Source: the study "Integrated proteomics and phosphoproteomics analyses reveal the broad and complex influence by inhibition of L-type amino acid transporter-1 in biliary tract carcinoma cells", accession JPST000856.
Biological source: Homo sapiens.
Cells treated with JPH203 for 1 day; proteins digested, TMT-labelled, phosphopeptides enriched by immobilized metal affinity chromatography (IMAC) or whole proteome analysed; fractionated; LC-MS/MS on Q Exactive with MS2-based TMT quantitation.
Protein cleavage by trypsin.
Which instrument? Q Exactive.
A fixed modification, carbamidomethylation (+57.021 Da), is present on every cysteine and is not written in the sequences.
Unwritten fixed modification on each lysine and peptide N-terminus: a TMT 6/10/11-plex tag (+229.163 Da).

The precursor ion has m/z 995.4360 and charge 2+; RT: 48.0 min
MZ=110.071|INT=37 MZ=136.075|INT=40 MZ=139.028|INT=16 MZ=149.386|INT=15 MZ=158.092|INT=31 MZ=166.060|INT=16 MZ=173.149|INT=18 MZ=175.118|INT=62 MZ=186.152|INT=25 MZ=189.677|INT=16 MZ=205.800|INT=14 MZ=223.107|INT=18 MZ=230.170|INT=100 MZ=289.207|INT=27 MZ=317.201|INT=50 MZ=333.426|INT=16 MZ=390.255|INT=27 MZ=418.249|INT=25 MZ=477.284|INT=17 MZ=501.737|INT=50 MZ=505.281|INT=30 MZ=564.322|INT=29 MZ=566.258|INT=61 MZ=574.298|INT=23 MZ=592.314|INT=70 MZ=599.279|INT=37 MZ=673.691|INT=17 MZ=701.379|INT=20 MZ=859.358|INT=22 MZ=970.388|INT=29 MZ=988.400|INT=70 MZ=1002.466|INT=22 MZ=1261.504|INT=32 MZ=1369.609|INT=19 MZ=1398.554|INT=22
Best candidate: STSSHGTDEMESSSYR [secure]
Molecular formula: C76[13C]4H125N22[15N]O34S
Error: -0.5 ppm
Bond coverage: 9 of 15
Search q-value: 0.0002
Source protein: PHD finger protein 6 (PHF6, Q8IWS0)
Protein positions: 181-196
Order not shown by the fragments: G6-D8, M10-E11, S12-Y15
Peak assignments: y1 (175.118), y5 (599.279), y7 (859.358), y8 (988.400), y11 (1261.504), y12 (1398.554), b1 (317.201), b2 (418.249), b3 (505.281), b4 (592.314), b8 (1002.466), b8++ (501.737), b9++ (566.258), y1-NH3 (158.092), y8-H2O (970.388), b4-H2O (574.298), a1 (289.207), a2 (390.255), a3 (477.284), a4 (564.322), immonium H (110.071), immonium Y (136.075), cleaved tag (230.170)